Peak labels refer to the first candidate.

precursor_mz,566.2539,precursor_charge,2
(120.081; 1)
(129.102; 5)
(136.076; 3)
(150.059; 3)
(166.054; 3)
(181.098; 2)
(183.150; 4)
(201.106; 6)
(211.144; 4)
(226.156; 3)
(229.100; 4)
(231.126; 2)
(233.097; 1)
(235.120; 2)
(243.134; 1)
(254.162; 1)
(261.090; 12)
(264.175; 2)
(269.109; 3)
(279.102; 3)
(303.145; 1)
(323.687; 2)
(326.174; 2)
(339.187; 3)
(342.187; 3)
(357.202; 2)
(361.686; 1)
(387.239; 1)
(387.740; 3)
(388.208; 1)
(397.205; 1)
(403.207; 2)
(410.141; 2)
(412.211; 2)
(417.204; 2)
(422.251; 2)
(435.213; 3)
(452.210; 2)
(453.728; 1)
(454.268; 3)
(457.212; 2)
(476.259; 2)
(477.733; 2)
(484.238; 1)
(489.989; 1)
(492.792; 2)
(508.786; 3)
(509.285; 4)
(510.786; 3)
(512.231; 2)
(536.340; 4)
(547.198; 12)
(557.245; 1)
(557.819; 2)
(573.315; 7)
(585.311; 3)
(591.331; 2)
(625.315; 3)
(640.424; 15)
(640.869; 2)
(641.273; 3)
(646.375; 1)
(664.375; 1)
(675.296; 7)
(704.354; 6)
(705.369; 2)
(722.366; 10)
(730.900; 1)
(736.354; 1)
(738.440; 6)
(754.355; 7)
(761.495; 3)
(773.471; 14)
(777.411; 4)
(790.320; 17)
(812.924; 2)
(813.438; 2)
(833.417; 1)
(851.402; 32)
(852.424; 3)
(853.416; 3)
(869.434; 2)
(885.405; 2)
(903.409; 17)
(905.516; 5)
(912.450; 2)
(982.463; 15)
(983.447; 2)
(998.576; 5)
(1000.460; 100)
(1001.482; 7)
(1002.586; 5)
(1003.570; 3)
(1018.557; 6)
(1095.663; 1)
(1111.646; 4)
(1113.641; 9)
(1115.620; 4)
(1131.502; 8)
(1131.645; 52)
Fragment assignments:
150.059 y1 +M
279.102 y2 +E
410.141 y3 +M
547.198 y4 +H
675.296 y5 +K
790.320 y6 +D
903.409 y7 +L
452.210 y7^2+
1000.460 y8 +P
229.100 b2 +MP
342.187 b3 +L
457.212 b4 +D
585.311 b5 +K
722.366 b6 +H
361.686 b6^2+
853.416 b7 +M
982.463 b8 +E
261.090 y2-H2O
885.405 y7-H2O
983.447 y8-NH3
704.354 b6-H2O
201.106 a2
557.245 p-H2O^2+
1131.502 p
183.150 int PL-CO
211.144 int PL
269.109 int HM
326.174 int PLD
397.205 int KHM
454.268 int PLDK
512.231 int DKHM
Proposed sequence: MPLDKHMEM
How sure: very high, 99%
Molecular formula: C47H78N12O14S3 | Calculated monoisotopic mass: 1130.4923 Da | Share of listed intensity explained: 47% | Bonds covered: 8 of 8 | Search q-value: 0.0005 | Protein: Ribosome biogenesis protein WDR12 (WDR12, Q9GZL7) | Position in protein: 64-72 | Species: Homo sapiens | Neutral mass: 1130.493 Da | Stretches of unproven order: none

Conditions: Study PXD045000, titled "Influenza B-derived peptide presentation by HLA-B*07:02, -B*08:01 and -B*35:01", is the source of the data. The sample comes from Homo sapiens. Conditions of this sample: strain: C1R.B*07:02; material: B-lymphoblastoid cells; genotype: transfected with HLA-B*07:02; treatment: uninfected; extract: HLA class I peptides immunopurified with W6/32 antibody; fraction: pool 5. No protease was used to prepare these peptides. The instrument in this experiment was Q Exactive.